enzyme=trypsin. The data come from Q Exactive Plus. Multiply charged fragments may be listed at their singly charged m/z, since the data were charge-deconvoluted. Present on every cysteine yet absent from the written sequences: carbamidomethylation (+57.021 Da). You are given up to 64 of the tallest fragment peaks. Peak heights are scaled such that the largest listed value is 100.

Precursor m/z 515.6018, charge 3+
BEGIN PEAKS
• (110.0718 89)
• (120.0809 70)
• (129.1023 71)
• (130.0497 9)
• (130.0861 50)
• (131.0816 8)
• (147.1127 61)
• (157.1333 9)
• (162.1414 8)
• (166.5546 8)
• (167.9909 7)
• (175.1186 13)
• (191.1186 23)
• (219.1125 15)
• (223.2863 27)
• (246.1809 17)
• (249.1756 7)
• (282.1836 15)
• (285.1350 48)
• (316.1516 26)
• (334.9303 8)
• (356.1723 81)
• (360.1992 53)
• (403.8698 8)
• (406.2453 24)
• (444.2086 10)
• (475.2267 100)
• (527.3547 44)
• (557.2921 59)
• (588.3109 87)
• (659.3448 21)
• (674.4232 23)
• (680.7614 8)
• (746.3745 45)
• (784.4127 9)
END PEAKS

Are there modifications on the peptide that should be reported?
No modification to report.

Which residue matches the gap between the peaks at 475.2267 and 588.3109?
Delta = 113.0842; match: leucine or isoleucine (L/I) (residue mass 113.0841).

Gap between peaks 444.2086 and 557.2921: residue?
The separation is 113.0835, consistent with leucine or isoleucine (L/I) at residue mass 113.0841.

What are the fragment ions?
y1: 175.1186
y3: 360.1992
y4: 475.2267
y5: 588.3109
y6: 659.3448
y7: 746.3745
b4: 444.2086
b5: 557.2921
int. SDL: 316.1516

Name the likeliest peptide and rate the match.
IQSDLIESAIDNAR
Posterior probability: 99%
Alternative assignments: none

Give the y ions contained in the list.
y1, y3, y4, y5, y6 and y7.